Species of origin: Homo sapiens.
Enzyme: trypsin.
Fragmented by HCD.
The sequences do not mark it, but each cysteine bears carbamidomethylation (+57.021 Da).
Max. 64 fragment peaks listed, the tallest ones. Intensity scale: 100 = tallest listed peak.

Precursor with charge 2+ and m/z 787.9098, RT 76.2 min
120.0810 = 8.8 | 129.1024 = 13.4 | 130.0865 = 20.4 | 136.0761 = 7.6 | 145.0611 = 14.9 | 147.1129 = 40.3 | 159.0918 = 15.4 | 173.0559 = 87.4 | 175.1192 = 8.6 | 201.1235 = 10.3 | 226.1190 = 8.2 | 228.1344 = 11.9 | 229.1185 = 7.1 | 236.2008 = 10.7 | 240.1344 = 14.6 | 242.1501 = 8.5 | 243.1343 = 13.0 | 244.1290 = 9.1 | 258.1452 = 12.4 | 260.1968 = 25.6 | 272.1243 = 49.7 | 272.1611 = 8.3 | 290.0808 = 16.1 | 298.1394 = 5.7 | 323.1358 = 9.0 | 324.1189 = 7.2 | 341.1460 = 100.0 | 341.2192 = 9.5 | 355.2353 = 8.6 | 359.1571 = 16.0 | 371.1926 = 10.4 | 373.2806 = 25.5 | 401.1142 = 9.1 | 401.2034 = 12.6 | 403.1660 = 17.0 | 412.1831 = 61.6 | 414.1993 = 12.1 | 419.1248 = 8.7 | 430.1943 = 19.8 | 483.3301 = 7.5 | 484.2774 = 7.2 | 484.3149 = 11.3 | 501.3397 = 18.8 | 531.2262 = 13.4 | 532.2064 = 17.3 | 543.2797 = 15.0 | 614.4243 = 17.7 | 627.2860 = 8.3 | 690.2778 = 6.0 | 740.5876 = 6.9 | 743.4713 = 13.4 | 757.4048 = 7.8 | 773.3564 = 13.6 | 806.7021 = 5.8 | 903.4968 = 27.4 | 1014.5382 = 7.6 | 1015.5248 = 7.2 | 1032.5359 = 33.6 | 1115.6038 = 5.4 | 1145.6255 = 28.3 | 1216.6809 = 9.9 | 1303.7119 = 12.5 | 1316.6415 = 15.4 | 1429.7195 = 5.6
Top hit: [Carbamyl]-EVSALECEIQLLK - 0.99
Modified residues: carbamylation on the N-terminus
Molecular formula: C67H115N17O24S
Calculated monoisotopic mass: 1573.8022 Da
Explained intensity: 78%
Cleavages seen: 12 of 12
Species: Homo sapiens
Residues the ladder does not order: none
Fragment ions: 147.11 y1, 260.20 y2, 373.28 y3, 501.34 y4, 614.42 y5, 743.47 y6, 903.50 y7, 1032.54 y8, 1145.63 y9, 173.06 b1, 272.12 b2, 359.16 b3, 430.19 b4, 543.28 b5, 129.10 y1-H2O, 130.09 y1-NH3, 483.33 y4-H2O, 484.31 y4-NH3, 1014.54 y8-H2O, 341.15 b3-H2O, 412.18 b4-H2O, 145.06 a1, 244.13 a2, 240.13 internal-VSA-H2O, 242.15 internal-IQ, 243.13 internal-LE, 258.15 internal-VSA, 272.16 internal-SAL, 290.08 internal-EC, 355.24 internal-IQL, 371.19 internal-EIQ, 401.11 internal-ECE-H2O, 401.20 internal-SALE, 403.17 internal-LEC, 419.12 internal-ECE, 484.28 internal-EIQL, 531.23 internal-CEIQ, 532.21 internal-LECE